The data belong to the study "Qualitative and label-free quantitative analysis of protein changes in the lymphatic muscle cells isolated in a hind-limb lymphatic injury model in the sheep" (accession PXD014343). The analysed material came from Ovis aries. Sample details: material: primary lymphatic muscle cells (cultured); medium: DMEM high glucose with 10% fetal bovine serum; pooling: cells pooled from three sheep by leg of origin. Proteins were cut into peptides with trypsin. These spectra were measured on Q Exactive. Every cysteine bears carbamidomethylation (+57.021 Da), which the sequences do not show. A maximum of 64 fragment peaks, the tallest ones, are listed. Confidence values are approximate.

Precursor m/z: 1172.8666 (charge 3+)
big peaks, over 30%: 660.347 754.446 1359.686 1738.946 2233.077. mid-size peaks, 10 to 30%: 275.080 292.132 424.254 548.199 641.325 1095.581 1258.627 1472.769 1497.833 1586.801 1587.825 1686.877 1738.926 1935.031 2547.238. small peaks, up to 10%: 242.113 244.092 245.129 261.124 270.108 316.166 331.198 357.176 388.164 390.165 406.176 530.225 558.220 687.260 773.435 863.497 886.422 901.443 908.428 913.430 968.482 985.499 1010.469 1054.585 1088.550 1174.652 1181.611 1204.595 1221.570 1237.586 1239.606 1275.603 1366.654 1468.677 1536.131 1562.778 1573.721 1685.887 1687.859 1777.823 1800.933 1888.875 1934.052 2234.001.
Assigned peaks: 242.11 = int. PGS; 245.13 = y4-NH3++; 270.11 = int. PGD; 316.17 = int. PFA; 548.20 = int. PGDYD; 660.35 = y6; 773.44 = y7; 1095.58 = y11; 1258.63 = y12; 1359.69 = y13; 1472.77 = y14; 1586.80 = y15; 1685.89 = y16; 1800.93 = y17; 2233.08 = y21
Putative IDs:
1. DGSCSAEYVPFAPGDYDVNITYGGAHIPGSPFR, probability 90%
Bonds covered: 10 of 32
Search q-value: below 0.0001
Measured neutral mass: 3515.578 Da
Residues the ladder does not order: D1-A12, P13-Y16, G23-H26, P28-R33